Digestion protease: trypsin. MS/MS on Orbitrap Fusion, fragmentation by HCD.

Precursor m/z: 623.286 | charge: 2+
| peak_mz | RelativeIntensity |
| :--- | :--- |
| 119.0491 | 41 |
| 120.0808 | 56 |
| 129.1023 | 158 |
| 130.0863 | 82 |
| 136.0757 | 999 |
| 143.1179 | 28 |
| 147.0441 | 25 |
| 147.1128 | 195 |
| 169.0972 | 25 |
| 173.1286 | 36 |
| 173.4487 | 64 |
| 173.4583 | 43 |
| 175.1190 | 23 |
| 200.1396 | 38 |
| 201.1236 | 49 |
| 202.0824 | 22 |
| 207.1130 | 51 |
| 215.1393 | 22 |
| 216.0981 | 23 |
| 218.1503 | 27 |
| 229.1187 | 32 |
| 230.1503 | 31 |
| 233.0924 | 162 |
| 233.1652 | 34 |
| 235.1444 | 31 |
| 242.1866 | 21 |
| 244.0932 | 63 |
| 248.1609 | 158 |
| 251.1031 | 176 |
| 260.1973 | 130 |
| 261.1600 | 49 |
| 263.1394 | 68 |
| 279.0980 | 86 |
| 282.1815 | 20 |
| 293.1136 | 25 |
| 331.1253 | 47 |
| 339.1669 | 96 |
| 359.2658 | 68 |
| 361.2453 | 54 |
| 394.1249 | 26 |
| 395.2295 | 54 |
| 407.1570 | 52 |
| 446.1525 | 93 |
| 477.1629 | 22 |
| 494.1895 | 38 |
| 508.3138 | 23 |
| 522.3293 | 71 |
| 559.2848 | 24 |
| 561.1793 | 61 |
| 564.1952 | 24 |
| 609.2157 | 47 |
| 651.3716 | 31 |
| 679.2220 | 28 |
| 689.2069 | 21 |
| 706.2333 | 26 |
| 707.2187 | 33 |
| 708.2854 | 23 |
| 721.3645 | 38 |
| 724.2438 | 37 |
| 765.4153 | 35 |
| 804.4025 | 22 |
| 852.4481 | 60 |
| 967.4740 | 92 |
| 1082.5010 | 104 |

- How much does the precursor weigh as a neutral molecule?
  1244.557 Da, the result of (m/z minus 1.00728) times 2.

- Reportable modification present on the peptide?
  Negative.

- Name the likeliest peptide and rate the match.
  1) YDDSNEYVLK [0.99]

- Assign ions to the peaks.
  147.1128 [y1], 260.1973 [y2], 359.2658 [y3], 522.3293 [y4], 651.3716 [y5], 765.4153 [y6], 852.4481 [y7], 967.4740 [y8], 1082.5010 [y9], 279.0980 [b2], 394.1249 [b3], 724.2438 [b6], 129.1023 [y1-H2O], 130.0863 [y1-NH3], 242.1866 [y2-H2O], 706.2333 [b6-H2O], 707.2187 [b6-NH3], 251.1031 [a2], 202.0824 [internal SN], 216.0981 [internal NE-CO], 235.1444 [internal YV-CO], 244.0932 [internal NE], 263.1394 [internal YV], 293.1136 [internal EY], 331.1253 [internal SNE], 407.1570 [internal NEY], 446.1525 [internal DSNE], 494.1895 [internal SNEY], 136.0757 [immonium Y]

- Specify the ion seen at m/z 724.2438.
  The m/z 724.2438 peak is b6, meaning the first 6 residues (YDDSNE), charge 1+.